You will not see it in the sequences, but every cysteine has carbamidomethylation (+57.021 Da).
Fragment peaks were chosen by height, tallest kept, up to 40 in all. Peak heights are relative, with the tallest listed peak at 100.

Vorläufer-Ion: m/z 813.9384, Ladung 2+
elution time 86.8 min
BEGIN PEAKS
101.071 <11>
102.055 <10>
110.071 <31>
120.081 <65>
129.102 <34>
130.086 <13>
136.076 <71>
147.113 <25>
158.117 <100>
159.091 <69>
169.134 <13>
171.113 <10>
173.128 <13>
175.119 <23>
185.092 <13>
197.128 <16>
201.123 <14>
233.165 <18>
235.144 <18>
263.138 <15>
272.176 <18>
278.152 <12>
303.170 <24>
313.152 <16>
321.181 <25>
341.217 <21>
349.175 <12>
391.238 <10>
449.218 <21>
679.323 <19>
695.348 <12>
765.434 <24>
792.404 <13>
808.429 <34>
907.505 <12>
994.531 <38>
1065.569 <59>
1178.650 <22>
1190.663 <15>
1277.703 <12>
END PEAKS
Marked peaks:
m/z 175.119: y1
m/z 695.348: y6
m/z 808.429: y7
m/z 907.505: y8
m/z 994.531: y9
m/z 1065.569: y10
m/z 1178.650: y11
m/z 263.138: b2
m/z 449.218: b3
m/z 235.144: a2
m/z 341.217: int. VIQ
m/z 101.071: immonium Q
m/z 136.076: immonium Y
m/z 159.091: immonium W
Sequences that fit:
  VYWIASVIQTAGYR (very strong)
Modified residues: none
Elemental formula: C77H115N19O20
Calculated mass: 1625.8566 Da
Precursor mass error: +3.5 ppm
Explained intensity: 43%
Protein match: Lethal(3)malignant brain tumor-like protein 2 (L3MBTL2, Q969R5)
Location: 229-242
Taxon: Homo sapiens

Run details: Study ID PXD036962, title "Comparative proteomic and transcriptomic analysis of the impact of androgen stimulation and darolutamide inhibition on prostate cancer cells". The sample comes from Homo sapiens. Sample conditions: strain: VCaP; material: prostate cancer cell line. enzyme=trypsin. Mass spectrometer Q Exactive Plus, fragmentation HCD.